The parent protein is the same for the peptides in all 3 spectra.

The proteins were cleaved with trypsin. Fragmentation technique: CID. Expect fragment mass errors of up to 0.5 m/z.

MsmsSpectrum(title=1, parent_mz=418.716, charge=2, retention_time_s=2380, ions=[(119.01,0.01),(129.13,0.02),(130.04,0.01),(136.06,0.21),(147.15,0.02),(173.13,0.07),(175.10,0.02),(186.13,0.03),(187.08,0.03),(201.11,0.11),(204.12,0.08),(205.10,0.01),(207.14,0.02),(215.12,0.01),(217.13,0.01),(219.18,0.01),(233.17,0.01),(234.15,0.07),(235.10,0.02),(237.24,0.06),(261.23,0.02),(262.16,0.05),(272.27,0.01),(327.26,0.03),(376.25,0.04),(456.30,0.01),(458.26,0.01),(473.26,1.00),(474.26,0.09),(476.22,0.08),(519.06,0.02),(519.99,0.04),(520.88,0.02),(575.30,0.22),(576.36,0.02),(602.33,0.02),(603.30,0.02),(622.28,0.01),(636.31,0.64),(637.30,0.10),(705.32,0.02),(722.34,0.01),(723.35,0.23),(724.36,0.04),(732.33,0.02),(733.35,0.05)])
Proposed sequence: ISYPNSR
Certainty: 99%
Assignments:
- 136.06: imm Y
- 173.13: a(2)
- 201.11: b(2)
- 237.24: y(4)(2+)
- 262.16: y(2)
- 376.25: y(3)
- 473.26: y(4)
- 474.26: y(4)+i
- 575.30: b(5)
- 576.36: b(5)+i
- 636.31: y(5)
- 637.30: y(5)+i
- 705.32: y(6)-H2O
- 723.35: y(6)
- 724.36: y(6)+i

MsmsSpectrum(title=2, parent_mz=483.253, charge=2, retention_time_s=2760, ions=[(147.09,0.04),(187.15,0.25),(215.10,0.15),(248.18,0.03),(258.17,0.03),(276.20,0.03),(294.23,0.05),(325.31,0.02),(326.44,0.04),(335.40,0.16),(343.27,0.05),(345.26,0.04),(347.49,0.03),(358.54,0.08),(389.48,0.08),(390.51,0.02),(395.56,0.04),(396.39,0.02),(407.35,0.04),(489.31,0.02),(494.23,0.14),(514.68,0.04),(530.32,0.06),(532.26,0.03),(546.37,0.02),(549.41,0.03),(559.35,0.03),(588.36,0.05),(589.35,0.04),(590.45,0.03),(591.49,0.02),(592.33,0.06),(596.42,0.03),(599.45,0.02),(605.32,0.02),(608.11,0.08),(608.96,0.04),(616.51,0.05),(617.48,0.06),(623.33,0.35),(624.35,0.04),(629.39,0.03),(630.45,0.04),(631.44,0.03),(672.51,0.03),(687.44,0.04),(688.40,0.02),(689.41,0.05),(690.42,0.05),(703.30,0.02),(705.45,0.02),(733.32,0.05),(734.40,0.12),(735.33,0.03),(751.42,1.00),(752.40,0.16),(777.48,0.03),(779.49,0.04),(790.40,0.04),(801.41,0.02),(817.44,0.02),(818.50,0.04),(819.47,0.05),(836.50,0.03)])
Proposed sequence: TLQESLM[Oxidation]K
Certainty: 99%
Assignments:
- 147.09: y(1)
- 187.15: a(2)
- 215.10: b(2)
- 276.20: y(2)-H2O
- 294.23: y(2)
- 325.31: b(3)-H2O
- 343.27: b(3)
- 407.35: y(3)
- 494.23: y(4)
- 559.35: b(5)
- 605.32: y(5)-H2O
- 623.33: y(5)
- 624.35: y(5)+i
- 672.51: b(6)
- 734.40: y(6)-NH3
- 735.33: y(6)-NH3+i
- 751.42: y(6)
- 752.40: y(6)+i
- 801.41: b(7)-H2O
- 819.47: b(7)

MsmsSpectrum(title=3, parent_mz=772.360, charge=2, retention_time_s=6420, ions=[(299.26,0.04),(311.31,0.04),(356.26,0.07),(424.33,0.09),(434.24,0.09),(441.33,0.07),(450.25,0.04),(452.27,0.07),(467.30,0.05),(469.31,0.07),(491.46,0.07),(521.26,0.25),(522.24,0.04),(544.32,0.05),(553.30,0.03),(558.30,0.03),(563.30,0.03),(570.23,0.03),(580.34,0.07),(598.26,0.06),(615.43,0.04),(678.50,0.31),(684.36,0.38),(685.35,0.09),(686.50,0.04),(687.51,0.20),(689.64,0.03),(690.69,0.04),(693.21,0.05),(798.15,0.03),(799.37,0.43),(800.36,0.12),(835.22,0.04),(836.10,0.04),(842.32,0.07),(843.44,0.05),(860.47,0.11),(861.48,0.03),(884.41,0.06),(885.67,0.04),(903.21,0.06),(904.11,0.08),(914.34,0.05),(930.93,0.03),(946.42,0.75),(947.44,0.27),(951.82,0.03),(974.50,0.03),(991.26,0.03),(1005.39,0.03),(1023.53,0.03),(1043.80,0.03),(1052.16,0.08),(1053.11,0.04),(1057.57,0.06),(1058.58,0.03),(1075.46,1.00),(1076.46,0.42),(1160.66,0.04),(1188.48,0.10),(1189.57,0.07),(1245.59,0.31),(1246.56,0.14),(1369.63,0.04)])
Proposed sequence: IGQGIEFDYSC[Carbamidomethyl]VR
Certainty: 99%
Assignments:
- 299.26: b(3)
- 356.26: b(4)
- 434.24: y(3)
- 441.33: a(5)
- 452.27: b(5)-NH3
- 469.31: b(5)
- 521.26: y(4)
- 522.24: y(4)+i
- 580.34: b(6)-H2O
- 598.26: b(6)
- 678.50: y(11)-H2O(2+)
- 684.36: y(5)
- 685.35: y(5)+i
- 687.51: y(11)(2+)
- 799.37: y(6)
- 800.36: y(6)+i
- 860.47: b(8)
- 861.48: b(8)+i
- 946.42: y(7)
- 947.44: y(7)+i
- 1023.53: b(9)
- 1057.57: y(8)-H2O
- 1058.58: y(8)-H2O+i
- 1075.46: y(8)
- 1076.46: y(8)+i
- 1188.48: y(9)
- 1189.57: y(9)+i
- 1245.59: y(10)
- 1246.56: y(10)+i
- 1369.63: b(12)

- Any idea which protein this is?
  Carbamoyl phosphate synthase large subunit (carB, A0A1Z3NB39, Bdellovibrio bacteriovorus).

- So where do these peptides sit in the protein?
  TLQESLMK (389-396), ISYPNSR (418-424), IGQGIEFDYSCVR (560-572).

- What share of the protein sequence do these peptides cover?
  28 of 1064 residues; coverage 3%.